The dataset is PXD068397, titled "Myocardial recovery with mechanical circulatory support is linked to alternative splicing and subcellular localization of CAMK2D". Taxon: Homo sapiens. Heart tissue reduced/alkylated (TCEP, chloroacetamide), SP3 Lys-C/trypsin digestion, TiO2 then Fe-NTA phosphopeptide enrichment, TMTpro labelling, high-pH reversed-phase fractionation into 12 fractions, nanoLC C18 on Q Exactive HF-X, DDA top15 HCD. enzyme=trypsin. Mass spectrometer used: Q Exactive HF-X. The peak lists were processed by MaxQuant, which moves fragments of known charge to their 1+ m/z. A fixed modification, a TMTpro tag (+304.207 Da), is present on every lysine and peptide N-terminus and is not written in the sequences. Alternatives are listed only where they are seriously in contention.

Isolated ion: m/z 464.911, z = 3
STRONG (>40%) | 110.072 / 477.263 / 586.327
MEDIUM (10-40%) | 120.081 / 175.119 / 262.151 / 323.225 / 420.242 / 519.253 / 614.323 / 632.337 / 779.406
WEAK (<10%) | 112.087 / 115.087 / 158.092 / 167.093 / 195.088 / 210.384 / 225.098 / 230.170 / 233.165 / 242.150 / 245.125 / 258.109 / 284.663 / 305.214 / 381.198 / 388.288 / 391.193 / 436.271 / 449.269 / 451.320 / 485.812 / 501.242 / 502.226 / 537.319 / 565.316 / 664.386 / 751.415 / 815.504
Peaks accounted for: 175.119 (y1 +R) | 262.151 (y2 +S) | 391.193 (y3 +E) | 519.253 (y4 +Q) | 632.337 (y5 +L) | 779.406 (y6 +F) | 420.242 (b1 +D) | 477.263 (b2 +G) | 614.323 (b3 +H) | 381.198 (b4^2 +F) | 158.092 (y1-NH3) | 245.125 (y2-NH3) | 501.242 (y4-H2O) | 502.226 (y4-NH3) | 449.269 (a2) | 586.327 (a3) | 167.093 (internal GH-CO) | 195.088 (internal GH) | 242.150 (internal LQ) | 258.109 (internal QE) | 110.072 (imm(H)) | 112.087 (imm(R-NH3)) | 120.081 (imm(F)) | 305.214 (whole tag)
Best match: DGHFLQESR
Chance of being right: 99%
PTMs: only the fixed ones
Theoretical neutral mass: 1391.7118 Da
Matched intensity: 86%
Bond coverage: 8 of 8
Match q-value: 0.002
Species: Homo sapiens
Measured neutral mass: 1391.711 Da